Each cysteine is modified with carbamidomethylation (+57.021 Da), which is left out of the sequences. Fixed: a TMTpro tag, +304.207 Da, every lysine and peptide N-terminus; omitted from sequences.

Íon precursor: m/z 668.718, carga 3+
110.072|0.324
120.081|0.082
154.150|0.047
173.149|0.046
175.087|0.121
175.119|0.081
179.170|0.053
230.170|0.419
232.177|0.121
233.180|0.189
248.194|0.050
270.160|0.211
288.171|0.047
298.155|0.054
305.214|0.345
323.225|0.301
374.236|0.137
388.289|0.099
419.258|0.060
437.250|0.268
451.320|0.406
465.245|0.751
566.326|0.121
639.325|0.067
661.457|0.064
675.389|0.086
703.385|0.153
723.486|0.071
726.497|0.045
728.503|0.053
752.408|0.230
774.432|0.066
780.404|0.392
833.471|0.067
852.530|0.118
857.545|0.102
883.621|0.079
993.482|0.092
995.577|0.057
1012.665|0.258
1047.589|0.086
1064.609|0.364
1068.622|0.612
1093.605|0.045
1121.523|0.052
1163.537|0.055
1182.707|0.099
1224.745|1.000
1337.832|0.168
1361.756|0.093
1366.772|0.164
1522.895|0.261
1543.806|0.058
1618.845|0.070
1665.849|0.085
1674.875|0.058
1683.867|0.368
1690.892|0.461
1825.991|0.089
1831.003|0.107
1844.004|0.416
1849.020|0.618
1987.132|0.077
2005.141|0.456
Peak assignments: 305.214 tag ion, 437.250 a(1), 451.320 y(1), 465.245 b(1), 639.325 a(2), 752.408 a(3), 774.432 internal PDEK, 780.404 b(3), 883.621 y(2), 1012.665 y(3), 1121.523 b(6), 1224.745 y(5), 1337.832 y(6)
Sequences that fit:
- CW(ox)IPDEKK - 0.90
Mods: oxidation on W2 | Elemental formula: C72[13C]21H149N15[15N]6O24S | Theoretical neutral mass: 2003.1332 Da | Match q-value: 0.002 | From protein: Myosin heavy chain, cardiac muscle isoform isoform X3 (LOC103050634, A0A9F2QWV4) | Protein's organism: Python bivittatus | Order taken from the database: P4-D5

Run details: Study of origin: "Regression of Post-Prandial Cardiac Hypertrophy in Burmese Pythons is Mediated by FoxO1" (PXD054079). Species: Python bivittatus. Digestion enzyme: trypsin. The experiment used Q Exactive HF-X as its mass spectrometer. Charge deconvolution was applied to those fragments whose charge was readable.